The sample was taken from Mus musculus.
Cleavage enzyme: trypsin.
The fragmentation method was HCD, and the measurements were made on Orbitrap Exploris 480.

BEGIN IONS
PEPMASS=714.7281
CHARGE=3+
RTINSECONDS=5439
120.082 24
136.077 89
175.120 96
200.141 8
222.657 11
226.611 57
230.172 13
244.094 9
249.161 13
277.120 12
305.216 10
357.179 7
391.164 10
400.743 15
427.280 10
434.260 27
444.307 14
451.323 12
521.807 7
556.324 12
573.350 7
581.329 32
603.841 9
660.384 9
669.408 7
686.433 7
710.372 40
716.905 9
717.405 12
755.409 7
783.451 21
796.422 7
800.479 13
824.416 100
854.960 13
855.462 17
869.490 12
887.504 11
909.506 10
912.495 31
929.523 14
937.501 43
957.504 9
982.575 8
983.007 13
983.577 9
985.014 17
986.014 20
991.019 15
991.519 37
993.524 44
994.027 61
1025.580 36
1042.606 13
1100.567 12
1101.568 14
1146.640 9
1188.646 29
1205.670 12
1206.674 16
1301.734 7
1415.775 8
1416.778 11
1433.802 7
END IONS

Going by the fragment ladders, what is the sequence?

Given a precursor m/z of 714.7281 and a charge of 3+, the neutral mass equals 2141.162 Da.

y ladder, starting at 19.018 for water plus a proton, read from the C-terminus:
y1 175.120: +156.102 = R
y3 444.307: +269.187 = perhaps L/I + R (order unknown)
y4 573.350: +129.043 = E
y5 686.433: +113.083 = L/I
y6 800.479: +114.046 = N
y7 929.523: +129.044 = E
y8 1042.606: +113.083 = L/I
y9 1205.670: +163.064 = Y
From the last y ion up to MH+: 936.50 = an open gap

b ions, from the N-terminus, starting at a proton (1.007):
b1 434.260: +433.253 = E with the terminal +304.21
b2 581.329: +147.069 = F
b3 710.372: +129.043 = E
b4 824.416: +114.044 = N
b5 937.501: +113.085 = L/I
b6 1100.567: +163.066 = Y

These singly charged ions give only part of the sequence: (+304.21)-EFENLYLENLE{269.187}R. Leu and Ile weigh the same, so both are written L.

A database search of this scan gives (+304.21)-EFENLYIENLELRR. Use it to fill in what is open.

269.187 Da is LR, whose residues add up to 269.185.
Calculated mass 2141.144 Da; observed 2141.162 Da.

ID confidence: 99%
Fragment matches: {"824.416": "b4", "175.120": "y1", "136.077": "imm Y", "937.501": "b5", "710.372": "b3", "1025.580": "y8-NH3", "581.329": "b2", "912.495": "y7-NH3", "1188.646": "y9-NH3", "434.260": "b1", "120.082": "imm F", "783.451": "y6-NH3", "855.462": "y13^2+ M+1", "1206.674": "y9 M+1", "400.743": "y6^2+", "1101.568": "b6 M+1", "929.523": "y7", "444.307": "y3", "1042.606": "y8", "800.479": "y6", "854.960": "y13^2+", "1205.670": "y9", "556.324": "y4-NH3", "277.120": "int(FE)", "717.405": "y11^2+ M+1", "1100.567": "b6", "222.657": "y3^2+", "1416.778": "y11-NH3 M+1", "909.506": "a5", "391.164": "int(FEN)", "427.280": "y3-NH3", "305.216": "whole tag", "244.094": "int(EN)", "716.905": "y11^2+", "1415.775": "y11-NH3", "796.422": "a4", "521.807": "y8^2+", "669.408": "y5-NH3", "357.179": "int(ENL)", "573.350": "y4", "1301.734": "y10-NH3", "686.433": "y5"}